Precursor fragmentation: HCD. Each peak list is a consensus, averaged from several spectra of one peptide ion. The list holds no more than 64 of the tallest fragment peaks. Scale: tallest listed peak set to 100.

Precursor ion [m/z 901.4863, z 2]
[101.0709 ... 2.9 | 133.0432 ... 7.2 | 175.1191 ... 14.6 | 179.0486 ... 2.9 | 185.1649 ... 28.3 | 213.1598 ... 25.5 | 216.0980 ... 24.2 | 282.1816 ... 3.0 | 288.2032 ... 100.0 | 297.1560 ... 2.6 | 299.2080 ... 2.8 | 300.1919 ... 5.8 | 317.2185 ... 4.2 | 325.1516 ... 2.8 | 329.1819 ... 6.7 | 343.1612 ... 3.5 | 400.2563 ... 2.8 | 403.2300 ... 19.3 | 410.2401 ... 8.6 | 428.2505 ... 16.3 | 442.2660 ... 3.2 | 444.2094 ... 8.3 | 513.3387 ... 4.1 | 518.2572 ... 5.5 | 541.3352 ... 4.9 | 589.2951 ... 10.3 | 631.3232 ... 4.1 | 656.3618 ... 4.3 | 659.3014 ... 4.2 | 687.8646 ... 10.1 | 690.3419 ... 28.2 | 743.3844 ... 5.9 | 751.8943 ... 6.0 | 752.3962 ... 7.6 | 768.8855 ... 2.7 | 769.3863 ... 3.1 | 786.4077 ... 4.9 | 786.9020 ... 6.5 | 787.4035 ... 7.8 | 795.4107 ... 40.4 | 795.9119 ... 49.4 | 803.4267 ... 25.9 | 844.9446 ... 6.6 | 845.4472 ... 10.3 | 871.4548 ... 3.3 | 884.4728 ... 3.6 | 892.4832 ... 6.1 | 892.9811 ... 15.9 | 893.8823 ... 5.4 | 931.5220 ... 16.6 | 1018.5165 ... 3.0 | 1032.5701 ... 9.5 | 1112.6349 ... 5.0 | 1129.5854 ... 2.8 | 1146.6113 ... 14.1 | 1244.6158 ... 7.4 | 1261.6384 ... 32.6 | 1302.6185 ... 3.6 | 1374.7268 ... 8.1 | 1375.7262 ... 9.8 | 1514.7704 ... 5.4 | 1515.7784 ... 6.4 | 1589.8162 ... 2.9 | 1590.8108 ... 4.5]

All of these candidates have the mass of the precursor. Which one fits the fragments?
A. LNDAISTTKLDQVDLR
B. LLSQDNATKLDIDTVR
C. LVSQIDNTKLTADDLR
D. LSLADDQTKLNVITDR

The answer is C. b and y ion matches: 6 for A, 3 for B, 26 for C and 3 for D.

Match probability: 0.99
Peak assignments: imm Q at 101.0709, y1 at 175.1191, a2 at 185.1649, b2 at 213.1598, SQ internal at 216.0980, b3-H2O at 282.1816, y2 at 288.2032, b3 at 300.1919, SQI internal at 329.1819, IDN internal at 343.1612, a4 at 400.2563, y3 at 403.2300, b4-H2O at 410.2401, b4 at 428.2505, SQID internal at 444.2094, a5 at 513.3387, y4 at 518.2572, b5 at 541.3352, y5 at 589.2951, y11++ at 631.3232, b6 at 656.3618, y12++ at 687.8646, y6 at 690.3419, y13-NH3++ at 743.3844, y13++ at 751.8943, b7-H2O at 752.3962, y14-NH3++ at 786.9020, y14-NH3++ M+1 at 787.4035, y14++ at 795.4107, y14++ M+1 at 795.9119, y7 at 803.4267, y15++ at 844.9446, y15++ M+1 at 845.4472, b8 at 871.4548, p-H2O++ at 892.4832, p-NH3++ at 892.9811, y8 at 931.5220, y9 at 1032.5701, b10 at 1112.6349, y10-NH3 at 1129.5854, y10 at 1146.6113, y11-NH3 at 1244.6158, y11 at 1261.6384, y12 at 1374.7268, y12 M+1 at 1375.7262, b14 at 1514.7704, b14 M+1 at 1515.7784, y14 at 1589.8162, y14 M+1 at 1590.8108